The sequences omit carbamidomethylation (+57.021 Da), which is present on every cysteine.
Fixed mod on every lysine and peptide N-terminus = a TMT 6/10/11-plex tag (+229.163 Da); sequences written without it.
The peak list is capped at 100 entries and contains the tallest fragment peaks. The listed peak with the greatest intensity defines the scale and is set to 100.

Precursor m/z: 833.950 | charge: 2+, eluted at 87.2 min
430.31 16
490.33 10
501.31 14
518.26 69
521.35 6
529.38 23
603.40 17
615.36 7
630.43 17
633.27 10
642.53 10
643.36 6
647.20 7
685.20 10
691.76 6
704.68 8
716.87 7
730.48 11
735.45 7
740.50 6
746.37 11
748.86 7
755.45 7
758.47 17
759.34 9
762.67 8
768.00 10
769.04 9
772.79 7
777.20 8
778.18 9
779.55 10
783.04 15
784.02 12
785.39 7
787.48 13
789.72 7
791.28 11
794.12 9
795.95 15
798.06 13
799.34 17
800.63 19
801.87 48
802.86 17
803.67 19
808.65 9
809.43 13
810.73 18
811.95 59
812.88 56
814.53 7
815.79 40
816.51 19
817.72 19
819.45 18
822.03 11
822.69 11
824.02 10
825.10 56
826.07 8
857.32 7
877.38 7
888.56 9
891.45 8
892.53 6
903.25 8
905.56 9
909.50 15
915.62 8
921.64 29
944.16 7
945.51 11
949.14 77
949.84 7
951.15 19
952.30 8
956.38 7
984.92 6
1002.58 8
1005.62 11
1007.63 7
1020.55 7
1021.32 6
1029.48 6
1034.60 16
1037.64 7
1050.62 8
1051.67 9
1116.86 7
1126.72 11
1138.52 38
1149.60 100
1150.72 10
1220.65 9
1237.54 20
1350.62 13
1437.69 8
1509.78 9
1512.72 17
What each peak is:
430.31	b2
501.31	a3 or y5-NH3
518.26	y5
529.38	b3
615.36	y6-H2O
630.43	b4
633.27	y6
730.48	a5
740.50	b5-H2O
746.37	y7
758.47	b5
759.34	b5 13C
825.10	prec-H2O^2
891.45	y8-H2O
909.50	y8
921.64	b6
1020.55	y9-NH3
1034.60	b7
1037.64	y9
1138.52	y10
1149.60	b8
1150.72	b8 13C
1220.65	b9
1237.54	y11
1350.62	y12
Possible sequences: {"SLVTQYLN[+0.9840]ATGNR": "99%"}
Chemical formula: C69[13C]4H120N19[15N]O24
Calculated mass: 1665.8889 Da
Intensity explained: 35%
Protein: Amino acid transporter heavy chain SLC3A2 (SLC3A2, P08195)
Position in protein: 417-429
Protein's organism: Homo sapiens
Observed mass: 1665.885 Da
Residues the ladder does not order: T10-R13

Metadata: Taxon: Homo sapiens. Sample conditions: fraction: 18. The protein sample was treated with trypsin for digestion. The instrument was Orbitrap Fusion Lumos, and the fragmentation method was CID. Fragment masses are of low resolution, good to about 0.5 m/z.